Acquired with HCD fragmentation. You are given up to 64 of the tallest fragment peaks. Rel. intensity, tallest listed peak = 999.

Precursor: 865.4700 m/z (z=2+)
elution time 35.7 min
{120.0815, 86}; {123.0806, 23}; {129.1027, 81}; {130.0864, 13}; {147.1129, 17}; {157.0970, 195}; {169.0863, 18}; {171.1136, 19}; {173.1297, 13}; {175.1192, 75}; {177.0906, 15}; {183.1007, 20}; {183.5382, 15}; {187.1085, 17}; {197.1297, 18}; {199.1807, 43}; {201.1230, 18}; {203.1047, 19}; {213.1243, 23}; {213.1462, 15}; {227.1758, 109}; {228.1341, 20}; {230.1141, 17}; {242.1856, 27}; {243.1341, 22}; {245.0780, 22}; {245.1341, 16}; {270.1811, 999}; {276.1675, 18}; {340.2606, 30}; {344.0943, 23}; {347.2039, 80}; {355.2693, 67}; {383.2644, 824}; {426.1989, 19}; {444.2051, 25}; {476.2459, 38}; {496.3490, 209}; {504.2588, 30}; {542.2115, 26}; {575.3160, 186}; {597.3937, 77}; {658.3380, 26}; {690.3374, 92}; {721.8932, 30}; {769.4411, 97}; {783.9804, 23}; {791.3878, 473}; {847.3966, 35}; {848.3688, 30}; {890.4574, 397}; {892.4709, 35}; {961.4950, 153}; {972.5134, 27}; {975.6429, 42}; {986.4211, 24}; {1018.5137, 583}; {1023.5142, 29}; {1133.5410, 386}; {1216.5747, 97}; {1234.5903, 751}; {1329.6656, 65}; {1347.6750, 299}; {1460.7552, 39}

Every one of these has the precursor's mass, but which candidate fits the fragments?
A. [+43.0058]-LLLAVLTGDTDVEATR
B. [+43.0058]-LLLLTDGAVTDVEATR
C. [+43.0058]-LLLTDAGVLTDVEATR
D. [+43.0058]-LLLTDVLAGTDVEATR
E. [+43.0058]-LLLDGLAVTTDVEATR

[+43.0058]-LLLLTDGAVTDVEATR, candidate B. Matched ions (b and y): 12 for A, 20 for B, 12 for C, 12 for D and 12 for E.

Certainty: 99%
Fragment ions: y1 (175.1192) | y2 (276.1675) | y3 (347.2039) | y4 (476.2459) | y5 (575.3160) | y6 (690.3374) | y7 (791.3878) | y8 (890.4574) | y9 (961.4950) | y10 (1018.5137) | y11 (1133.5410) | y12 (1234.5903) | y13 (1347.6750) | y14 (1460.7552) | b1 (157.0970) | b2 (270.1811) | b3 (383.2644) | b4 (496.3490) | b5 (597.3937) | b7 (769.4411) | y12-18 (1216.5747) | y13-18 (1329.6656) | a1 (129.1027) | a2 (242.1856) | a3 (355.2693) | int AV (171.1136) | int VT-28 (173.1297) | int LL-28 (199.1807) | int VT (201.1230) | int LL (227.1758) | int GAV (228.1341) | int LLL (340.2606)